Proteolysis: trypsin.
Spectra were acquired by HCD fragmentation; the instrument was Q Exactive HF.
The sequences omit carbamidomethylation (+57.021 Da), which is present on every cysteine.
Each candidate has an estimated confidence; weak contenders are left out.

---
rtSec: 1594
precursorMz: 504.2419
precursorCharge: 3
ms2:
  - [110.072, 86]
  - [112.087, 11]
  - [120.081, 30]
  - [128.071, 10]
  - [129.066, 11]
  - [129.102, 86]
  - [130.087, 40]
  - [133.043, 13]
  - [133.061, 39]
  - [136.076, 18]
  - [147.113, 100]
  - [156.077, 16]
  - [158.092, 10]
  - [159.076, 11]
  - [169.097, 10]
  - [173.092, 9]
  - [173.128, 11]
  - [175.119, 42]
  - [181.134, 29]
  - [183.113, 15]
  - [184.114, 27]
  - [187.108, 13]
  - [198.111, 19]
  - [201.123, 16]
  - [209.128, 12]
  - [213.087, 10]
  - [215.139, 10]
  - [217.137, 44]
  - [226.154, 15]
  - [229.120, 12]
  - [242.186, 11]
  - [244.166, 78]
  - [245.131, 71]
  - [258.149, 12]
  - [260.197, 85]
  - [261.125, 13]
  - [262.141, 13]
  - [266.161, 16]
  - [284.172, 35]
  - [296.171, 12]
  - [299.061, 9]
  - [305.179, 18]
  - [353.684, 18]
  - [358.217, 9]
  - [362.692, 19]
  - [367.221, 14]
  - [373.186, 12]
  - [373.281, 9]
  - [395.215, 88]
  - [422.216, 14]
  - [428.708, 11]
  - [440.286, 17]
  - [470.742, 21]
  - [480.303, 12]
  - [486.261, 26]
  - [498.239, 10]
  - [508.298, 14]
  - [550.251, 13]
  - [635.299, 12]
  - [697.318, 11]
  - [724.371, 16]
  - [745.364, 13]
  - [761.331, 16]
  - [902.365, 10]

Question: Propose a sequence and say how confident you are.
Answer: RTHLTDCLDDHK 0.99

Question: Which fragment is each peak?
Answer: 110.07 immonium H | 112.09 immonium R-NH3 | 129.10 y1-H2O | 130.09 y1-NH3 | 133.04 immonium C(cam) | 147.11 y1 | 198.11 b3++ | 266.16 y2-H2O | 284.17 y2 | 296.17 b5-H2O++ | 305.18 b5++ | 353.68 b6-H2O++ | 362.69 b6++ | 367.22 a3 | 395.22 b3 | 480.30 a4 | 498.24 precursor-H2O+++ | 508.30 b4 | 724.37 b6 | 902.37 y7

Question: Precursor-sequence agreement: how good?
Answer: From the calculated m/z, 504.2404, an error of +2.9 ppm follows.

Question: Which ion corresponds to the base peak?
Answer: m/z 147.113 corresponds to y1, i.e. the last residue (K), charge 1+.